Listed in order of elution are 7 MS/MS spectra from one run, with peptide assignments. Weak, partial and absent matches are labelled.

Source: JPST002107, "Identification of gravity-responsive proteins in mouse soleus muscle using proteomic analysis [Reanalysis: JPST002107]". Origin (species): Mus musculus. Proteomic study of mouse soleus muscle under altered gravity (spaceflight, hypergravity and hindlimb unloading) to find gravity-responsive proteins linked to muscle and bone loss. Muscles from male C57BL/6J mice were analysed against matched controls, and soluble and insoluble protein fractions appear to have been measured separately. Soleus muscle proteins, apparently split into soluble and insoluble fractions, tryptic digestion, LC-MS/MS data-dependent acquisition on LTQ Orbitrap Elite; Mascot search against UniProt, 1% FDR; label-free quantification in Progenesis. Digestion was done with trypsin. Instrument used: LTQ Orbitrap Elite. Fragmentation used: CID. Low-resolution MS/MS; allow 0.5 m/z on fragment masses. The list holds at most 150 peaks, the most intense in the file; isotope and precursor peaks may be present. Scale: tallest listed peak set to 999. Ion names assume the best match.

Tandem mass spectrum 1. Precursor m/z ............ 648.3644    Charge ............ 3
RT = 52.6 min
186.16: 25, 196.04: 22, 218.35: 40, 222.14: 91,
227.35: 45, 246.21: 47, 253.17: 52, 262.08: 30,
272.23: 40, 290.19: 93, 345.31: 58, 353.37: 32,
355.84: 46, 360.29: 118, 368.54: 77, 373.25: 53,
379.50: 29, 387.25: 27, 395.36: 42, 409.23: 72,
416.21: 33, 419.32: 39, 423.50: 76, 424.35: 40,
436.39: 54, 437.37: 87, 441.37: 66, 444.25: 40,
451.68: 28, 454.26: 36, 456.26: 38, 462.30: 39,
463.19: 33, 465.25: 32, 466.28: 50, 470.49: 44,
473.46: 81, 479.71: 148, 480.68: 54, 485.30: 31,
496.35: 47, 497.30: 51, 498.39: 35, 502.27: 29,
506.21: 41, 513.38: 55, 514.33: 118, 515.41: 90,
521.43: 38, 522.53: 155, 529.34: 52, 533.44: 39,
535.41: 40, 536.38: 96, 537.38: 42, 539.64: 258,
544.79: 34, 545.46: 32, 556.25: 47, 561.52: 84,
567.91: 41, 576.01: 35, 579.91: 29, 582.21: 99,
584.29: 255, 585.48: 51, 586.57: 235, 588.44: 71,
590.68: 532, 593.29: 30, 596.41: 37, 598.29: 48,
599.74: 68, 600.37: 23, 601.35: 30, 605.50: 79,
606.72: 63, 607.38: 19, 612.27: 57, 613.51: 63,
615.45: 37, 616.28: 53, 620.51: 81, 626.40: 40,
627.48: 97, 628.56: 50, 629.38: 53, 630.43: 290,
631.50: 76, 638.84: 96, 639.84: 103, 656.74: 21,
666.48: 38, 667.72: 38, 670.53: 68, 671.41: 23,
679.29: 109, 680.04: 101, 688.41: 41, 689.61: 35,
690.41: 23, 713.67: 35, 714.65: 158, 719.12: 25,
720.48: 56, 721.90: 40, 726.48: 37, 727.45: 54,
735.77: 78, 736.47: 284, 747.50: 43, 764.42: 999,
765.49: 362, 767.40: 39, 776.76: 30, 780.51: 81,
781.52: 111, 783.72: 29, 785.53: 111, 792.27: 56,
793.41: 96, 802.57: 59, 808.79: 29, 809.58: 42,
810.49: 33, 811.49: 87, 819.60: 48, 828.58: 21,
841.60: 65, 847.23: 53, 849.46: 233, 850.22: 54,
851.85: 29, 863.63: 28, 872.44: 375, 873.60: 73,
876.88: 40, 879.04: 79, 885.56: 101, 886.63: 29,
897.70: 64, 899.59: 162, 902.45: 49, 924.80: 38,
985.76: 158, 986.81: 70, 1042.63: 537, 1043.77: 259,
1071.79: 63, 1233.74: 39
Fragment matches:
* 246.21 = y2
* 360.29 = y3
* 441.37 = b3
* 473.46 = y4
* 479.71 = b7^2
* 536.38 = b8^2
* 586.57 = y5
* 590.68 = y11^2
* 627.48 = b4
* 628.56 = b4 iso1
* 679.29 = b11^2
* 714.65 = y6
* 764.42 = b5
* 765.49 = b5 iso1
* 785.53 = y7
* 849.46 = b14^2
* 872.44 = y8
* 873.60 = y8 iso1
* 985.76 = y9
* 986.81 = y9 iso1
* 1042.63 = y10
* 1043.77 = y10 iso1
Proposed peptide: [+57.0215]-LRNWHHGLSAQILNVK
Certainty: 50%
Alternatives: LRNWH[+57.0215]HGLSAQILNVK (20%)
The peaks do not settle the modification site.

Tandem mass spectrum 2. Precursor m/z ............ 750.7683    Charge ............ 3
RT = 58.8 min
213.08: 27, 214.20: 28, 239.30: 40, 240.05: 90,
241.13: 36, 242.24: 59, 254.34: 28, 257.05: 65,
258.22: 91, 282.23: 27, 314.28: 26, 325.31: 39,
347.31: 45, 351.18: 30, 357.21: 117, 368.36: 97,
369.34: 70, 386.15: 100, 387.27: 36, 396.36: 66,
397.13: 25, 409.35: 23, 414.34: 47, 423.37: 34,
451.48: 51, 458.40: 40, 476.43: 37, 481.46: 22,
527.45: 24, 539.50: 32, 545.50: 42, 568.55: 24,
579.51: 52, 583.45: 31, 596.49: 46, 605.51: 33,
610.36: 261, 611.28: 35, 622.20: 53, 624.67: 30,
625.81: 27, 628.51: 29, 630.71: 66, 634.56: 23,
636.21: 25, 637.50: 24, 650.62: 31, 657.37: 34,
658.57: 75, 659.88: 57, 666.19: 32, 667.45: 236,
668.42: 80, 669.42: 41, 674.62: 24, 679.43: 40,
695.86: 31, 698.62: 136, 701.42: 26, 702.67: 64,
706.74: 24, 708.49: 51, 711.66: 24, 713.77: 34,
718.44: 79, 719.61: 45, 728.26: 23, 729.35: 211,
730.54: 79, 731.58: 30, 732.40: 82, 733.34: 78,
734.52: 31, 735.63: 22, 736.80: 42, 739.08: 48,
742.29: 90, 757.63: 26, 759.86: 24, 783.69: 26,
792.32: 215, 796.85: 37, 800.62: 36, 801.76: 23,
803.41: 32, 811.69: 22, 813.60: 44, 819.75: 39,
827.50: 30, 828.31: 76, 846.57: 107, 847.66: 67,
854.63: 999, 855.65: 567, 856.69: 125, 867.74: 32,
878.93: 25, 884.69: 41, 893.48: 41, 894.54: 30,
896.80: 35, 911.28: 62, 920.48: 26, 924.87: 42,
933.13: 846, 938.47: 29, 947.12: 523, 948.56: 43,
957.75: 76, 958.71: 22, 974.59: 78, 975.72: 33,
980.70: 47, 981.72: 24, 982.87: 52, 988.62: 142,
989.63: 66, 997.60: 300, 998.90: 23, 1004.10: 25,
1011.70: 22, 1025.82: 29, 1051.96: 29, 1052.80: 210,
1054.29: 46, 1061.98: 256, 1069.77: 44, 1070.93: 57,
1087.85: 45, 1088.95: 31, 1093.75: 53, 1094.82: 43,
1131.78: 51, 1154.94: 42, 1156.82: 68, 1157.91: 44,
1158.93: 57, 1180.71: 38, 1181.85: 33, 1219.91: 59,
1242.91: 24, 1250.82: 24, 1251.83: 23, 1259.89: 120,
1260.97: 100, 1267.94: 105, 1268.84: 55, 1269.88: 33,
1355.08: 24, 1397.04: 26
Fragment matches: -
Proposed peptide: unassigned

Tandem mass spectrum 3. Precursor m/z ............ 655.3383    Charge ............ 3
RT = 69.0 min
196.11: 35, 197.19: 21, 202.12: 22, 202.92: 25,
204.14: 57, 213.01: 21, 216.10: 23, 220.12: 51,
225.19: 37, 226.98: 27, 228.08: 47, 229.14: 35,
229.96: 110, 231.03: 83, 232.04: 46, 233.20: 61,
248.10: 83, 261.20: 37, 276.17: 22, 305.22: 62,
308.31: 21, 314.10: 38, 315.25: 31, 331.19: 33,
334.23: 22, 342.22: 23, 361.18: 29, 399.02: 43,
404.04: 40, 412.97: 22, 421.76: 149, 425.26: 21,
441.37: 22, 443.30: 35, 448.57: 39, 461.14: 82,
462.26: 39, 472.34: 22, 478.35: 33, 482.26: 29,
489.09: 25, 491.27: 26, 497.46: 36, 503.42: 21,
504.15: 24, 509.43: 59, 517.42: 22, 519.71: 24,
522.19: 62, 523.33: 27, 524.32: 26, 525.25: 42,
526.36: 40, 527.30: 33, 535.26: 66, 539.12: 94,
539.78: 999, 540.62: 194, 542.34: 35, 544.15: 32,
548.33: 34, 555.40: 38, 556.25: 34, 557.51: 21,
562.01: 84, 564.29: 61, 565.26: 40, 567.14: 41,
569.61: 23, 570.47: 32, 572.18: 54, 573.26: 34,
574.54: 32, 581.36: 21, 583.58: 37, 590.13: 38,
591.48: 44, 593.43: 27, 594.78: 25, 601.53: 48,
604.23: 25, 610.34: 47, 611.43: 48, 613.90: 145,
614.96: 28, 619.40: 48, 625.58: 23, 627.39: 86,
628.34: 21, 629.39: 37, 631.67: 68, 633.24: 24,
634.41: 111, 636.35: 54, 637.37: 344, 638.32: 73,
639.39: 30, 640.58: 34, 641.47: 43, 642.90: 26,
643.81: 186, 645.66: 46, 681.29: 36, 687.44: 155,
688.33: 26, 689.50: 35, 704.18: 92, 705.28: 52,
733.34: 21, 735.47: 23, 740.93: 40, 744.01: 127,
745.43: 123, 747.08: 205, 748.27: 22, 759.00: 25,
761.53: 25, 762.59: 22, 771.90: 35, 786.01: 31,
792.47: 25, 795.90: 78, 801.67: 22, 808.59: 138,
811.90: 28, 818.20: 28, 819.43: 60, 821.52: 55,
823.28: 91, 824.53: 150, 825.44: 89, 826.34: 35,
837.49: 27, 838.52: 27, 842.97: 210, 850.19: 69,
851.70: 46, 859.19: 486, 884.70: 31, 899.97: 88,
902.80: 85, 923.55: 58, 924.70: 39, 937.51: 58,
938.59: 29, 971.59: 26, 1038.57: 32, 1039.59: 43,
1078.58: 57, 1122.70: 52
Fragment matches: -
Proposed peptide: no confident match

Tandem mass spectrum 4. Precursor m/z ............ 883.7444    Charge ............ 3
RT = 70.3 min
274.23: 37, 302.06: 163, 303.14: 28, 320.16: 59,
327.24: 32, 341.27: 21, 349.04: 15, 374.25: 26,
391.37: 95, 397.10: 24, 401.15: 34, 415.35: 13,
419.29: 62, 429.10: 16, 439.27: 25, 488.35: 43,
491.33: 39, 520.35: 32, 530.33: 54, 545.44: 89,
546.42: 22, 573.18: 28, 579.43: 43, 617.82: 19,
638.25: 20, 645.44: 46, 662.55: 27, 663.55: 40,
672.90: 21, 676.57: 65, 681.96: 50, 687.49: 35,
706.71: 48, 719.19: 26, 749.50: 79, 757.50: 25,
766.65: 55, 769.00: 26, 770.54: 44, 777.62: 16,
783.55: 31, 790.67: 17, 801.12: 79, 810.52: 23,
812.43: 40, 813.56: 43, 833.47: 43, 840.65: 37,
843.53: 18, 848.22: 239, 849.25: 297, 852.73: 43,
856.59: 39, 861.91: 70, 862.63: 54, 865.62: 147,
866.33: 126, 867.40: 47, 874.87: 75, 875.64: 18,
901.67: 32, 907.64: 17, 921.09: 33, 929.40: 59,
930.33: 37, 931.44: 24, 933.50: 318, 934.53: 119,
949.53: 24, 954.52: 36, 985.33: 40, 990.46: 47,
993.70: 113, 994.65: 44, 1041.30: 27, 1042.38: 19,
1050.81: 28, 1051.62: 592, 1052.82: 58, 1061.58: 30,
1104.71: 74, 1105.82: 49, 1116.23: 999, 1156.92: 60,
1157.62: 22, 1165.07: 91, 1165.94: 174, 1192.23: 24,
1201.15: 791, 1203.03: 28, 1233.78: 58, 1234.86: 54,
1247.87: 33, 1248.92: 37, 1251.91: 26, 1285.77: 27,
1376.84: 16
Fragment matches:
* 302.06 = b3-H2O
* 320.16 = b3
* 391.37 = a4
* 419.29 = b4
* 848.22 = y13^2
* 929.40 = y14^2
* 993.70 = y15^2
* 1051.62 = y16^2
* 1116.23 = y17^2
* 1157.62 = y9
* 1165.94 = y18^2
* 1201.15 = y19^2
Proposed peptide: FTAVEDQ[+0.9840]YYC[+57.0215]VDC[+57.0215]YKNFVAKK
Certainty: 60%
Alternatives: FTAVEDQYYC[+57.0215]VDC[+57.0215]YKNFVAKK as its M+1 isotope (25%); FTAVEDQYYC[+57.0215]VDC[+57.0215]YKN[+0.9840]FVAKK (5%)
Protein's organism: Mus musculus

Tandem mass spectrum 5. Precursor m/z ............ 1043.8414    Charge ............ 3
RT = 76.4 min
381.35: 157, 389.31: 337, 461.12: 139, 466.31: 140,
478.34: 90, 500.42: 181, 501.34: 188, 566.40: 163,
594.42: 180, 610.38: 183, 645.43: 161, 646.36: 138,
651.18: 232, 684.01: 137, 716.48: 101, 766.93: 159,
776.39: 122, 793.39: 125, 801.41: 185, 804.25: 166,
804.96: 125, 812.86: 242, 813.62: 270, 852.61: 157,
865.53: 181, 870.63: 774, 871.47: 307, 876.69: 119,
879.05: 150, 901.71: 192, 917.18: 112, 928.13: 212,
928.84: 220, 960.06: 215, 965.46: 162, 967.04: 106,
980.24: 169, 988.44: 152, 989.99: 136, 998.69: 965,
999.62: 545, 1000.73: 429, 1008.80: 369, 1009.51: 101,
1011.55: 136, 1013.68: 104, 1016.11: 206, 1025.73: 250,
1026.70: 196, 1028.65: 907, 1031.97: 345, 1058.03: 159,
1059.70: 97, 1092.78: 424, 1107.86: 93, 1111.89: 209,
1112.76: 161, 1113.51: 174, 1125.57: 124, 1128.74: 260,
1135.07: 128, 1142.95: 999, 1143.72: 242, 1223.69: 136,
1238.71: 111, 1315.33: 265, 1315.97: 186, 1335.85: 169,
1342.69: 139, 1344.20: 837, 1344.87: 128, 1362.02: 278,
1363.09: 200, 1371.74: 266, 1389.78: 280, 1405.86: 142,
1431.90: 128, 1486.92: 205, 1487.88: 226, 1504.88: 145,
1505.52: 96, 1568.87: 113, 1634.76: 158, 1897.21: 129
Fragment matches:
* 389.31 = y3
* 500.42 = b5 or y9^2
* 813.62 = y14^2
* 928.84 = y16^2
* 960.06 = b17^2
* 1009.51 = b18^2
* 1028.65 = y18^2
* 1092.78 = y19^2
* 1142.95 = b21^2 or y20^2
* 1315.97 = y23^2
* 1344.20 = y24^2
* 1389.78 = b13
Proposed peptide: EANQGTEDTKAEDDEERVLPGILN[+0.9840]DTLR
Certainty: 65%
Alternatives: EANQGTEDTKAEDDEERVLPGILNDTLR as its M+1 isotope (15%)
The extra dalton could be deamidation or an isotope peak.
Protein's organism: Mus musculus

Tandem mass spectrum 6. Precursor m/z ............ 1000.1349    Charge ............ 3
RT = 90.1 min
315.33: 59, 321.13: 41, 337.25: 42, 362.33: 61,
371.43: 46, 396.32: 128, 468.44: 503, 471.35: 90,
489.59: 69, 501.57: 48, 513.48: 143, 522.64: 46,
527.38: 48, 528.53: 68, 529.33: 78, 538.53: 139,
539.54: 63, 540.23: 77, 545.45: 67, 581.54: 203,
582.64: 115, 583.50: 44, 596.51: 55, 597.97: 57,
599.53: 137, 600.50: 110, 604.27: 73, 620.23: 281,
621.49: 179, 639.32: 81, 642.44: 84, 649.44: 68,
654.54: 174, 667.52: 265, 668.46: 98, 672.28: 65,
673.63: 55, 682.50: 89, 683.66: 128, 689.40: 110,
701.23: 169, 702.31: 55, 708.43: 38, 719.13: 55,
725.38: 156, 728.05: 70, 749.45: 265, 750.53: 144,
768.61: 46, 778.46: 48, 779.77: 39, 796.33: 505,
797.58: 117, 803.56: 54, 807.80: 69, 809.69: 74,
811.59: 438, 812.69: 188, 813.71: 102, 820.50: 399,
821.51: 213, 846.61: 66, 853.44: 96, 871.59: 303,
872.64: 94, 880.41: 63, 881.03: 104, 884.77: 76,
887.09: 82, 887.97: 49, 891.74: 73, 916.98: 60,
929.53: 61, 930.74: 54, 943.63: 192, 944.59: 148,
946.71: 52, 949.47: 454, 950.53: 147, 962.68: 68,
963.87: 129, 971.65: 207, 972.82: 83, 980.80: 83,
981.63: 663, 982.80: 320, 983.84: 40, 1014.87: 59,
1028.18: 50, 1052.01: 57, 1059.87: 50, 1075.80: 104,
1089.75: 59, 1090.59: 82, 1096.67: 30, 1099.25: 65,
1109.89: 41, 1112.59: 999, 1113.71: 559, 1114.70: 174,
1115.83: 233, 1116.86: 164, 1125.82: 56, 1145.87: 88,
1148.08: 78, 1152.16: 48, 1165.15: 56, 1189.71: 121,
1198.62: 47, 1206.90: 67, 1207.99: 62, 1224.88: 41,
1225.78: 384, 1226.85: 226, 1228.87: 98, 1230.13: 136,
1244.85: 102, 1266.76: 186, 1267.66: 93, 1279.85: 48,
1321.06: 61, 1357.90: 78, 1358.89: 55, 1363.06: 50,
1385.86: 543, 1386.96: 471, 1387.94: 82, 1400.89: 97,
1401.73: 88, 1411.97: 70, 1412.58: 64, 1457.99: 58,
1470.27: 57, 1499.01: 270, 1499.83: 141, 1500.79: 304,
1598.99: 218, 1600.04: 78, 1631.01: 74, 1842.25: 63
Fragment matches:
* 468.44 = b4
* 471.35 = y3-H2O
* 489.59 = y3
* 538.53 = b14^3
* 581.54 = b5
* 620.23 = y4
* 654.54 = a6
* 682.50 = b6
* 701.23 = b12^2
* 749.45 = y5
* 811.59 = b7
* 812.69 = b7 iso1
* 820.50 = y6
* 821.51 = y6 iso1
* 887.09 = b15^2
* 943.63 = b16^2 or a8
* 949.47 = y7
* 950.53 = y7 iso1
* 971.65 = b8
* 972.82 = b8 iso1
* 1089.75 = b18^2
* 1112.59 = y8
* 1113.71 = y8 iso1
* 1189.71 = b20^2
* 1225.78 = y9
* 1226.85 = y9 iso1
* 1228.87 = b10
* 1385.86 = y10
* 1386.96 = y10 iso1
* 1400.89 = b12
* 1401.73 = b12 iso1
* 1499.01 = y11
Proposed peptide: RVPDITEC[+57.0215]KEGDVLC[+57.0215]IYEAEMQWR as its M+1 isotope
Certainty: 85%
Alternatives: nothing close
Intensity explained: 44%
Protein's organism: Mus musculus

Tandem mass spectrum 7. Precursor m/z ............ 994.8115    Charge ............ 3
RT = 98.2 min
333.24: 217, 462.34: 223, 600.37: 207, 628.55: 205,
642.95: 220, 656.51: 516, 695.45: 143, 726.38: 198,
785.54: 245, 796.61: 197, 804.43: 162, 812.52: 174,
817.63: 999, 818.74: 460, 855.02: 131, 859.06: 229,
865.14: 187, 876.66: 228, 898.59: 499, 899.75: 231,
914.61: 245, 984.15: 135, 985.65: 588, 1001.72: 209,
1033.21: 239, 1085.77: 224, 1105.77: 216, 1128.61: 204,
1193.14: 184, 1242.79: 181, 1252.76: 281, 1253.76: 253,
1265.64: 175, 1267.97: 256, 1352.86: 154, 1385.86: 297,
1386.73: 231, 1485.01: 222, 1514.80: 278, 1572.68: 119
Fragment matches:
* 333.24 = y3
* 462.34 = y4
* 628.55 = b5
* 642.95 = b11^2
* 656.51 = y5
* 785.54 = y6
* 855.02 = b15-H2O^2
* 876.66 = y16-H2O^2
* 898.59 = y7
* 914.61 = y24^3
* 985.65 = y8
* 1085.77 = b9
* 1242.79 = y22^2
* 1385.86 = y12
* 1386.73 = y12 iso1
* 1514.80 = y13
Proposed peptide: QIEQEKSELQAALEEAEASLEH[+57.0215]EEGK
Certainty: 30%
Alternatives: QIEQEKSELQAALEEAEASLEHE[+57.0215]EGK (10%); QIEQEKSELQAALEEAEASLEHEE[+57.0215]GK (5%); QIEQEK[+57.0215]SELQAALEEAEASLEHEEGK (5%)
The peaks do not settle the modification site.